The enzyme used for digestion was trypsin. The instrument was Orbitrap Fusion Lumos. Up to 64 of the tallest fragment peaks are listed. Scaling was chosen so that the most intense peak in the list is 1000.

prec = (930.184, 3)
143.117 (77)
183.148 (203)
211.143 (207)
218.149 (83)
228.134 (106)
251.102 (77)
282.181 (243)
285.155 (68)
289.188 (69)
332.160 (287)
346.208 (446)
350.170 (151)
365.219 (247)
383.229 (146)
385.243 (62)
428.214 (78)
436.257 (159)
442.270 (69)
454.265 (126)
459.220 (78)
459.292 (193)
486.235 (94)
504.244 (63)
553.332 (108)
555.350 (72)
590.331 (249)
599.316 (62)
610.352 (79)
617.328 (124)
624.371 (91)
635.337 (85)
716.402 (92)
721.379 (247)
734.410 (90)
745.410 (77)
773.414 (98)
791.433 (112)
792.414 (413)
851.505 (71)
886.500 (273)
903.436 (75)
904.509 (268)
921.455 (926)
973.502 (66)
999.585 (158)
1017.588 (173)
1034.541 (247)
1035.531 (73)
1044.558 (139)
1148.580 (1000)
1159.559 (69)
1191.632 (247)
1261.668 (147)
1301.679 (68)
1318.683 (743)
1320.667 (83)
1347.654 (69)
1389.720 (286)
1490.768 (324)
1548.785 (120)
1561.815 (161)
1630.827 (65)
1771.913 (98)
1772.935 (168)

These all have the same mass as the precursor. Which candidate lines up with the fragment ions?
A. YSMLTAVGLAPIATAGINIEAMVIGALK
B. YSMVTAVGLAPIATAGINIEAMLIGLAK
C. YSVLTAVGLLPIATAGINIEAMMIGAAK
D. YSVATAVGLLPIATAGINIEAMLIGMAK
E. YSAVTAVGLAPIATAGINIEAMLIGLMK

Answer: C
Matched b and y ion counts: 2 for A, 2 for B, 23 for C, 4 for D and 1 for E.

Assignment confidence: 99%
Ions assigned:
- 183.148: internal LP-CO
- 211.143: internal LP
- 218.149: y2
- 228.134: internal IN
- 251.102: b2
- 282.181: internal PIA
- 285.155: internal GIN
- 289.188: y3
- 332.160: b3-H2O
- 346.208: y4
- 350.170: b3
- 383.229: internal PIAT
- 385.243: internal VLTA
- 428.214: internal NIEA
- 442.270: y5-NH3
- 454.265: internal PIATA
- 459.292: y5
- 590.331: y6
- 617.328: b6-H2O
- 635.337: b6
- 716.402: b7-H2O
- 721.379: y7
- 734.410: b7
- 773.414: b8-H2O
- 791.433: b8
- 792.414: y8
- 886.500: b9-H2O
- 903.436: y9-H2O
- 904.509: b9
- 921.455: y9
- 999.585: b10-H2O
- 1017.588: b10
- 1034.541: y10
- 1148.580: y11
- 1261.668: y12
- 1301.679: y13-NH3
- 1318.683: y13
- 1389.720: y14
- 1490.768: y15
- 1561.815: y16
- 1771.913: y18